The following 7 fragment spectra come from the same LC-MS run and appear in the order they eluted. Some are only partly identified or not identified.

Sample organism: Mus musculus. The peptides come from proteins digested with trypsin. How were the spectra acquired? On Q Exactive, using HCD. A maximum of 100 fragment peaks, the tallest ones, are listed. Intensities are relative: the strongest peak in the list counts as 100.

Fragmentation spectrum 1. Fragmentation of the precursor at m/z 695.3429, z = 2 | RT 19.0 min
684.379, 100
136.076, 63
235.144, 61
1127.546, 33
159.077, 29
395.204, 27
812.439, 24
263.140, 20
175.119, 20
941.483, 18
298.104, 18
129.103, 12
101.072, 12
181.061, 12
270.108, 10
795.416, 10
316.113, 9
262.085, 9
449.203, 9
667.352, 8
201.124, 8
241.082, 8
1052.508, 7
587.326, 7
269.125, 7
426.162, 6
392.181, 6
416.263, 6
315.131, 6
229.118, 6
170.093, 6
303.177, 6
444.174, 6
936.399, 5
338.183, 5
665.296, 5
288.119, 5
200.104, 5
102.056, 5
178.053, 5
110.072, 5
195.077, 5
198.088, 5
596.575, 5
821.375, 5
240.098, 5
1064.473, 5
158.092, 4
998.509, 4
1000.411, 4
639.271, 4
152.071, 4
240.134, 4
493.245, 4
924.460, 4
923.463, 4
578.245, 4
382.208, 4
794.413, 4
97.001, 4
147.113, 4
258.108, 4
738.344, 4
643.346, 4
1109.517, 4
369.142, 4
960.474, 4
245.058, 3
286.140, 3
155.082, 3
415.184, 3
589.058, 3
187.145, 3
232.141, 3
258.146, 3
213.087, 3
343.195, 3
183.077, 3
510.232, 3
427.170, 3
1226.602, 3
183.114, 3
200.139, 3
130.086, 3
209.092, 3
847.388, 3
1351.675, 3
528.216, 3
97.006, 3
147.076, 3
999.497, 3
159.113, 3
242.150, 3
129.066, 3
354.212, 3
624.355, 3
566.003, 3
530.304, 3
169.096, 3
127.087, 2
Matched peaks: y1 (175.119), y2 (303.177), y3 (416.263), y4 (530.304), y5 (587.326), y6 (684.379), y7 (812.439), y8 (941.483), y9 (1127.546), b2 (263.140), b3 (449.203), b4 (578.245), y1-NH3 (158.092), y6-NH3 (667.352), y7-NH3 (795.416), y8-H2O (923.463), y8-NH3 (924.460), a2 (235.144), int(PG-CO) (127.087), int(PG) (155.082), int(EQ-H2O) (240.098), int(LQ) (242.150), int(EQ) (258.108), int(VE[Carbamidomethyl]-CO) (258.146), int(PGN) (269.125), int(VE[Carbamidomethyl]) (286.140), int(E[Carbamidomethyl]E-CO) (288.119), int(E[Carbamidomethyl]E-H2O) (298.104), int(E[Carbamidomethyl]E) (316.113), int(PGNL) (382.208), int(VE[Carbamidomethyl]E) (415.184), int(E[Carbamidomethyl]EQ-H2O) (426.162), int(E[Carbamidomethyl]EQ) (444.174), immonium Q (101.072), immonium E (102.056), immonium Y (136.076)
Possible identities:
* YVE[Carbamidomethyl]EQPGNLQR: 0.75

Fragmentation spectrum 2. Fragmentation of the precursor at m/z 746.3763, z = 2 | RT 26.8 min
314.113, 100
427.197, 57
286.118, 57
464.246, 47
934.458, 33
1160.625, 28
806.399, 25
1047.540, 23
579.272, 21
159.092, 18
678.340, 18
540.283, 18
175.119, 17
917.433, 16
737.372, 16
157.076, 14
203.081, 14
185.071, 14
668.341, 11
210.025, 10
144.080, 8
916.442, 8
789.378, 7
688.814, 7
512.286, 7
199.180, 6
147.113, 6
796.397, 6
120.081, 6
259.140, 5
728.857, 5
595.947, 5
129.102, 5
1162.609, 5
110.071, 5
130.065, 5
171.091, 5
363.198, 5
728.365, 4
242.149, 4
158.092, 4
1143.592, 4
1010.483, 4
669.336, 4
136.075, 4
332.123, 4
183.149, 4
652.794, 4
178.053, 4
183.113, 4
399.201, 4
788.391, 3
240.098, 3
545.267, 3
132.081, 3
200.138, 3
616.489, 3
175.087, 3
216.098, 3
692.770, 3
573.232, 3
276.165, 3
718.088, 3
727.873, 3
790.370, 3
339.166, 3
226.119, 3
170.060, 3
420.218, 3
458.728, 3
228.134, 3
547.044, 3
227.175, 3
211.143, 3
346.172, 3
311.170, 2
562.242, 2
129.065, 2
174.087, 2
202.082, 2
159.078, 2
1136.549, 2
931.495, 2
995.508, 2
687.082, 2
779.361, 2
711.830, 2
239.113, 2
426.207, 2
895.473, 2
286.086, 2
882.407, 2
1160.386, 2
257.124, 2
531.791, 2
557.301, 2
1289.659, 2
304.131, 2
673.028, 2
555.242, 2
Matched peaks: no ion series assigned
Possible identities: not identified

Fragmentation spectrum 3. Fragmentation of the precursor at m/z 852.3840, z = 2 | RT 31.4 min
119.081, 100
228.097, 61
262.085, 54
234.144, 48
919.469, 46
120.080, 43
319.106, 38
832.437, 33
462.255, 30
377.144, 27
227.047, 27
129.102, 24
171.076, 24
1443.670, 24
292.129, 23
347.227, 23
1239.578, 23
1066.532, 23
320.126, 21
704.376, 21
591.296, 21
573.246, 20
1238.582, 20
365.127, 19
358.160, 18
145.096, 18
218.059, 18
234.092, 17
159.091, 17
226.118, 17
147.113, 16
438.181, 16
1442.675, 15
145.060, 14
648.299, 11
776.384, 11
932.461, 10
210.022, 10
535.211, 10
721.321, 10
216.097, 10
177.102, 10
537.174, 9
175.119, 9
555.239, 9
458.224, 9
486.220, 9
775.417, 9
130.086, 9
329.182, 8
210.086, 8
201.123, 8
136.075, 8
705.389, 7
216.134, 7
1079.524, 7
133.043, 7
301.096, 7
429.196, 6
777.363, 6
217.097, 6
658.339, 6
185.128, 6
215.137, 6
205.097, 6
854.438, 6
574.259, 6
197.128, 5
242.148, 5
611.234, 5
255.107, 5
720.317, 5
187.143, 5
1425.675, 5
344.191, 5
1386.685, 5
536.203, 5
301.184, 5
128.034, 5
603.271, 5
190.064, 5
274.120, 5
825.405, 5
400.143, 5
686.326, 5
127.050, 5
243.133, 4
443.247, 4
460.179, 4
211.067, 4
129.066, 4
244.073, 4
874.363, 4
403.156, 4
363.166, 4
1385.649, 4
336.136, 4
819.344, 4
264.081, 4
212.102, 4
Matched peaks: y1 (147.113), y2 (234.144), y3 (347.227), y4 (462.255), y5 (591.296), y6 (704.376), y7 (775.417), y8 (832.437), y9 (919.469), y10 (1066.532), y11 (1238.582), y12 (1385.649), y13 (1442.675), b2 (262.085), b3 (319.106), y1-H2O (129.102), y1-NH3 (130.086), y2-H2O (216.134), b2-H2O (244.073), b3-H2O (301.096), a2 (234.092), int(SGA) (216.097), int(GAL) (242.148), int(FSG-H2O) (274.120), int(FSG) (292.129), int(SGAL) (329.182), int(LED) (358.160), int(FSGA) (363.166), int(C[Carbamidomethyl]GF) (365.127), int(GFD[Carbamidomethyl]) (377.144), int(ALED) (429.196), int(C[Carbamidomethyl]GFD[Carbamidomethyl]) (537.174), immonium F (120.080), immonium C(cam) (133.043), y11 13C (1239.578), y13 13C (1443.670)
Possible identities:
* TC[Carbamidomethyl]GFD[Carbamidomethyl]FSGALEDISK: 0.90
Precursor mass error: +1.5 ppm
Source protein: Aspartate aminotransferase, mitochondrial (Got2, P05202)
Position in protein: 186-200
Species: Mus musculus

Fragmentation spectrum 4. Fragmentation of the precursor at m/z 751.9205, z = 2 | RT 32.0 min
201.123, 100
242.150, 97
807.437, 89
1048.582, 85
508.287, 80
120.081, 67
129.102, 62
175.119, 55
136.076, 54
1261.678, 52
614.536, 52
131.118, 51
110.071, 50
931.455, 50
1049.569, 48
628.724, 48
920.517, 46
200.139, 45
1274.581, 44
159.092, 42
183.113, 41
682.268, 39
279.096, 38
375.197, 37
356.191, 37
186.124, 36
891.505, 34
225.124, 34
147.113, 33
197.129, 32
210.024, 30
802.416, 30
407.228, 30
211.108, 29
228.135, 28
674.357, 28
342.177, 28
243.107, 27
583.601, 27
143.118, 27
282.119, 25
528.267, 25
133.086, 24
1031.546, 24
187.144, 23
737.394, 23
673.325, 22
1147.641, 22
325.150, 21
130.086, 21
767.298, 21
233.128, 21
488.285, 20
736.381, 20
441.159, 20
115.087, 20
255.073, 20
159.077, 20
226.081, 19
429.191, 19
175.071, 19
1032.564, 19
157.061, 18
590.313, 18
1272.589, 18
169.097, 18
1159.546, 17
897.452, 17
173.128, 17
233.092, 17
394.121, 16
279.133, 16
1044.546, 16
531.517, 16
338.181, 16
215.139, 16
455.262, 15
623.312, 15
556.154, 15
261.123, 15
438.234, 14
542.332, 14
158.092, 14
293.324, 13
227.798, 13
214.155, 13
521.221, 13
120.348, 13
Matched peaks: no ion series assigned
Possible identities: unknown

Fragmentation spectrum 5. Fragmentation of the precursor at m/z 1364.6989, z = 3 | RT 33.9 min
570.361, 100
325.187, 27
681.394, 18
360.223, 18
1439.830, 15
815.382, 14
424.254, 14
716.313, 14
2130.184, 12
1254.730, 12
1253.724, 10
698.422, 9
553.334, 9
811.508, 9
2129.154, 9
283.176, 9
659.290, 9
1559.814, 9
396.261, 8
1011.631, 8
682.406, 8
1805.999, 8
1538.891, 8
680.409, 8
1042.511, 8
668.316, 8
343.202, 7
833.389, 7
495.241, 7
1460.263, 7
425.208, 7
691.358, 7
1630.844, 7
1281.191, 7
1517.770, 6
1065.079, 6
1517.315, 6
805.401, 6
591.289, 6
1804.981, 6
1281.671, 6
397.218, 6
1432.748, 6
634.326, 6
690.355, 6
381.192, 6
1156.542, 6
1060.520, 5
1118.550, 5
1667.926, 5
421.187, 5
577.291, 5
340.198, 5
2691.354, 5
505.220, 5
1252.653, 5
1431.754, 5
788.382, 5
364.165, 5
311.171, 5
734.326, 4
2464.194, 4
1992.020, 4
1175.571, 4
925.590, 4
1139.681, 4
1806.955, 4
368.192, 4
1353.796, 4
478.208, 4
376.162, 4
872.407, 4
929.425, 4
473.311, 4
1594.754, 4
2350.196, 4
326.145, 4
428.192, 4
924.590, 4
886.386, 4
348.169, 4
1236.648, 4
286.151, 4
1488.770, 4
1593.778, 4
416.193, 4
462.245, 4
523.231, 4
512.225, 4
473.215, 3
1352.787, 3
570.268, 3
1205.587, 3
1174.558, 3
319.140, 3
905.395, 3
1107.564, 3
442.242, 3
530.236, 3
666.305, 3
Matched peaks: y3 (360.223), y4 (473.311), y5 (570.361), y6 (698.422), y7 (811.508), y8 (924.590), y9 (1011.631), y10 (1139.681), y11 (1253.724), y12 (1352.787), y13 (1439.830), y14 (1538.891), y15 (1667.926), y16 (1804.981), y20 (2129.154), y20^2+ (1065.079), b6 (523.231), b9 (734.326), b10 (833.389), b13 (1060.520), b15 (1174.558), y3-NH3 (343.202), y5-NH3 (553.334), y6-NH3 (681.394), b6-H2O (505.220), b8-H2O (659.290), b9-H2O (716.313), b10-H2O (815.382), b11-H2O (872.407), b12-H2O (929.425), b13-H2O (1042.511), b15-H2O (1156.542), a10 (805.401), int(PGGV) (311.171), int(GGFG) (319.140), int(PLN) (325.187), int(PGGVG) (368.192), int(PGGFG) (416.193), int(PLNV) (424.254), int(PGGIH) (462.245), int(PGGIHE) (591.289), y8 13C (925.590), b15 13C (1175.571), y11 13C (1254.730), y12 13C (1353.796), y16 13C (1805.999)
Possible identities:
* FGGFGGPGGVGGLGGPGGFGPGGYPGGIHEVSVNQSLLQPLNVK: 0.90
Precursor mass error: +2.3 ppm

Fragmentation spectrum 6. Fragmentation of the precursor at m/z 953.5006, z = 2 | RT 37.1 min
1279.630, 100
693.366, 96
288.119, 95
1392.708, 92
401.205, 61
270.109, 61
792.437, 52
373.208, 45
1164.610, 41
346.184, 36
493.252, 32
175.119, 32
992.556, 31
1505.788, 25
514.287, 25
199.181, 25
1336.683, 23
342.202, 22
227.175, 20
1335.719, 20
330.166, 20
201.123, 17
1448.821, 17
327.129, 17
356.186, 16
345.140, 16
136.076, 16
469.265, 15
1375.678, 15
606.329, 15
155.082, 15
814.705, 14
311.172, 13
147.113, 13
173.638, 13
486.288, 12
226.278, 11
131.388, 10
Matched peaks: y1 (175.119), y3 (346.184), y4 (493.252), y5 (606.329), y6 (693.366), y7 (792.437), y9 (992.556), y10 (1164.610), y11 (1279.630), y12 (1392.708), y13 (1505.788), b3 (288.119), b4 (401.205), b5 (514.287), y12-NH3 (1375.678), b2-H2O (155.082), b3-H2O (270.109), a4 (373.208), a5 (486.288), int(LL-CO) (199.181), int(SL) (201.123), int(LL) (227.175), int(TDL) (330.166), int(DLL) (342.202)
Possible identities:
* ATDLLLDD[Carbamidomethyl]SLVSLFGNR: 0.75

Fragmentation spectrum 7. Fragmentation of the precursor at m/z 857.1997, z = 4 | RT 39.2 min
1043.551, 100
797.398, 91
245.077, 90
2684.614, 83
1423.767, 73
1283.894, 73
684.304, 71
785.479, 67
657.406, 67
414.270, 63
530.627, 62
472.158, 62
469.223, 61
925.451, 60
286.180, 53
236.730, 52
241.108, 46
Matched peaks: no ion series assigned
Possible identities: not identified